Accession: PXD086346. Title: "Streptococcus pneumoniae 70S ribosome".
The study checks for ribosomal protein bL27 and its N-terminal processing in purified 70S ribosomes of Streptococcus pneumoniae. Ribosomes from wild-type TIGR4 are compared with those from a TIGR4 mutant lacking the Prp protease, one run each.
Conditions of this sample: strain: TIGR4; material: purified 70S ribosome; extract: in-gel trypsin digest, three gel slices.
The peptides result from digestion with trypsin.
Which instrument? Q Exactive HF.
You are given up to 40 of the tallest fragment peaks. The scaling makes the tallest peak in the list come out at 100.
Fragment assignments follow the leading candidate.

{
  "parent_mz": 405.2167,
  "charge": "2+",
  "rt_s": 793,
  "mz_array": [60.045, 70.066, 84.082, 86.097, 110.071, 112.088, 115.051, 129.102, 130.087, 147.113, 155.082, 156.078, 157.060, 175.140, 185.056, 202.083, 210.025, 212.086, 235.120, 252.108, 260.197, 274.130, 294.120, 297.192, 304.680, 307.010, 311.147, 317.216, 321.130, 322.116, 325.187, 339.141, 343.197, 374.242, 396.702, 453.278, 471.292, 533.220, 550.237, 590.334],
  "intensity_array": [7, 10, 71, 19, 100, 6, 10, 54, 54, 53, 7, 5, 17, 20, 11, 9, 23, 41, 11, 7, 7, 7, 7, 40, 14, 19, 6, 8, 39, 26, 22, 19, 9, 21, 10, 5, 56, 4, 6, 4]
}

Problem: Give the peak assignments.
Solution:
- 147.113: y1
- 260.197: y2
- 317.216: y3
- 374.242: y4
- 471.292: y5
- 304.680: y6++
- 202.083: b2
- 339.141: b3
- 550.237: b6
- 129.102: y1-H2O
- 130.087: y1-NH3
- 185.056: b2-NH3
- 321.130: b3-H2O
- 322.116: b3-NH3
- 60.045: a1
- 311.147: a3
- 396.702: parent-NH3++
- 115.051: int(GG)
- 155.082: int(PG)
- 235.120: int(HP)
- 252.108: int(NH)
- 325.187: int(PGGL)
- 70.066: immonium P
- 84.082: immonium K-NH3
- 86.097: immonium L/I
- 110.071: immonium H

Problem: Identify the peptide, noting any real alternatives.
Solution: SNHPGGLK
Estimated probability: 99%

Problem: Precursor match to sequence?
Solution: A theoretical m/z of 405.2169 puts the error at -0.4 ppm.

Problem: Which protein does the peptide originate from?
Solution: Large ribosomal subunit protein uL13 (rplM, A0A0H2UNF0), residues 80 to 87.

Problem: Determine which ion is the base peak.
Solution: The peak at m/z 110.071 is assigned to immonium H, which represents the immonium ion of histidine.

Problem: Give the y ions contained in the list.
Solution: y1, y2, y3, y4, y5 and y6.